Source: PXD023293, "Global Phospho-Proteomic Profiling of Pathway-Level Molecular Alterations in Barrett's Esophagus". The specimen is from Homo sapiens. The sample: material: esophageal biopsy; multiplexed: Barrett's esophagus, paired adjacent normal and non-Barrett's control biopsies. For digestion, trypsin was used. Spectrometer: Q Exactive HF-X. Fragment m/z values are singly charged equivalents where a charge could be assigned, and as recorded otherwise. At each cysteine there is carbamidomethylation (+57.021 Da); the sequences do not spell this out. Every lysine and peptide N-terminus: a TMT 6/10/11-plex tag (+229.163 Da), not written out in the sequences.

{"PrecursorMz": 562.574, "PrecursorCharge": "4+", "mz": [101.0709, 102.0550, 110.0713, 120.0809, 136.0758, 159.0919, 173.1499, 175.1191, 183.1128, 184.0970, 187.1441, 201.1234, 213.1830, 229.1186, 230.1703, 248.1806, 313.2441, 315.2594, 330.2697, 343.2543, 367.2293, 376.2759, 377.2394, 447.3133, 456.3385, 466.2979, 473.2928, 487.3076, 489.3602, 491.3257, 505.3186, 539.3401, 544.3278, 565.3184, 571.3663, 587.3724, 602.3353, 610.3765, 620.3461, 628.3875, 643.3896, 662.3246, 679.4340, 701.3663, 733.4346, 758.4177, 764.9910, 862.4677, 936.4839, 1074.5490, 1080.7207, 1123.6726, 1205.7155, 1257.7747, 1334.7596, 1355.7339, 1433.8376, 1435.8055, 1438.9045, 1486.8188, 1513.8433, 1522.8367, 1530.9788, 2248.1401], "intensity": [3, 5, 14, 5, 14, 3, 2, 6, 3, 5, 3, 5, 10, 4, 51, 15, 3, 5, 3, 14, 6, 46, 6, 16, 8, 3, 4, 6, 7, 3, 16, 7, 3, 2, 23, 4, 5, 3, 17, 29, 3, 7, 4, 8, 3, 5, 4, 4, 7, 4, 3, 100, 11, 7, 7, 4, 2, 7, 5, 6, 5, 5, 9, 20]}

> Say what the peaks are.
376.2759 -> y1 +K | 505.3186 -> y2 +E | 620.3461 -> y3 +D | 733.4346 -> y4 +L | 1205.7155 -> y6 +KD | 1334.7596 -> y7 +E | 1435.8055 -> y8 +T | 1522.8367 -> y9 +S | 343.2543 -> b1 +L | 456.3385 -> b2 +L | 571.3663 -> b3 +D | 628.3875 -> b4 +G | 487.3076 -> y2-H2O | 602.3353 -> y3-H2O | 610.3765 -> b4-H2O | 315.2594 -> a1 | 102.0550 -> imm(E) | 230.1703 -> cleaved tag

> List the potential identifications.
LLDGPSTEKDLDEK - 99%

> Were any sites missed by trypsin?
The enzyme failed to cut after K9, giving a count of 1.

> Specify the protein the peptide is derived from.
Transcription elongation factor A protein 1 (TCEA1, P23193), residues 76 to 89.